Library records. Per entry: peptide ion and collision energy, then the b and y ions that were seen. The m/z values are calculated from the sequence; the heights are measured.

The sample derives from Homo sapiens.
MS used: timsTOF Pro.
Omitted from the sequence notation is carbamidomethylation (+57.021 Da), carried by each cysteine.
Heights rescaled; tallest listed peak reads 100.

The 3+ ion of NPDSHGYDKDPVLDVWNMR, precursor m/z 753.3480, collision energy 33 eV
420.20 40 y3
551.22 32 b5
565.23 42 b10²⁺
565.29 53 y9²⁺
606.28 47 y4
613.76 59 b11²⁺
622.81 33 y10²⁺
663.29 47 b12²⁺
686.86 50 y11²⁺
705.35 30 y5
719.83 29 b13²⁺
744.37 54 y12²⁺
771.31 31 b7
777.35 59 b14²⁺
820.38 100 y6
825.90 31 y13²⁺
826.88 40 b15²⁺
886.33 33 b8
933.46 56 y7
966.46 10 y16²⁺
1014.43 42 b9
1023.97 59 y17²⁺
1032.53 33 y8
1129.45 38 b10
1129.58 34 y9

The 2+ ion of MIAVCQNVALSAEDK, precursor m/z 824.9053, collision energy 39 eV
245.13 84 b2
316.17 100 b3
391.18 95 y3
462.22 65 y4
549.25 60 y5
662.34 66 y6
703.33 33 b6
733.37 55 y7
817.37 56 b7
832.44 42 y8
916.44 43 b8
946.48 52 y9
987.48 72 b9
1074.54 25 y10
1100.56 41 b10
1234.57 47 y11
1404.68 32 y13

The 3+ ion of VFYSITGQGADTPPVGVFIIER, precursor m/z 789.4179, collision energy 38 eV
247.14 79 b2
497.24 48 b4
563.83 100 y10²⁺
610.32 58 b5
677.40 63 y5
833.49 23 y7
953.47 42 b9
1024.51 48 b10
1029.61 53 y9
1126.66 46 y10
1139.54 35 b11
1240.58 9 b12

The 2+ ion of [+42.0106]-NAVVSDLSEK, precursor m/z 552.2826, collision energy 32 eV
276.16 60 y2
327.17 62 b3
363.19 100 y3
476.27 35 y4
513.27 43 b5
591.30 14 y5
628.29 34 b6
741.38 75 b7
828.41 19 b8
957.45 22 b9

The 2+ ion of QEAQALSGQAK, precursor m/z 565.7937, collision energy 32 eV
403.23 42 y4
490.26 39 y5
603.35 100 y6
674.38 50 y7
728.36 83 b7
802.44 41 y8
873.48 58 y9
1002.52 45 y10